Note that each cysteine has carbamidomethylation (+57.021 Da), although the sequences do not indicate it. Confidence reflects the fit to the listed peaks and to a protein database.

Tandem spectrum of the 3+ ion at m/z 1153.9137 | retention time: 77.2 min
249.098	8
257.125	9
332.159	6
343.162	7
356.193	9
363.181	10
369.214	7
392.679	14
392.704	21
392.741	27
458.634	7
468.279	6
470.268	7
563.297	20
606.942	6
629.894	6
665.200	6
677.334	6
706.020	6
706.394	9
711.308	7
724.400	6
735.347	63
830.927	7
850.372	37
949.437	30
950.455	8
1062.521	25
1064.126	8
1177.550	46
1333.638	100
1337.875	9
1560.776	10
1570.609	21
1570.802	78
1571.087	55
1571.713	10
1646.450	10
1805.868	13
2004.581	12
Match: SIVQQSVIPFSPNGSLSGTNIGVDIVDGDTVGMR
Posterior probability: 90%
Competing matches: none
Elemental formula: C148H243N41O52S
Calculated monoisotopic mass: 3458.7351 Da
Mass error: -4.6 ppm
Intensity explained: 51%
Cleavages seen: 10 of 33
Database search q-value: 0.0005
Observed mass: 3458.719 Da
Fragment assignments: 1333.638 y13, 735.347 y7, 1177.550 y11, 850.372 y8, 949.437 y9, 1062.521 y10, 563.297 y5, 1805.868 y18, 363.181 y3, 1560.776 y15, 257.125 internal QQ, 356.193 internal VQQ, 724.400 b7-18, 332.159 internal PFS

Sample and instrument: The sample is from Schistosoma mansoni. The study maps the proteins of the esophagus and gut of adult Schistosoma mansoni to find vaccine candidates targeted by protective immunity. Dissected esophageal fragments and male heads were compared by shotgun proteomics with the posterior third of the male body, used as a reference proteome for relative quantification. Experimental condition: material: esophageal fragment; time: adult, 45 days after mouse infection. The digesting enzyme was trypsin.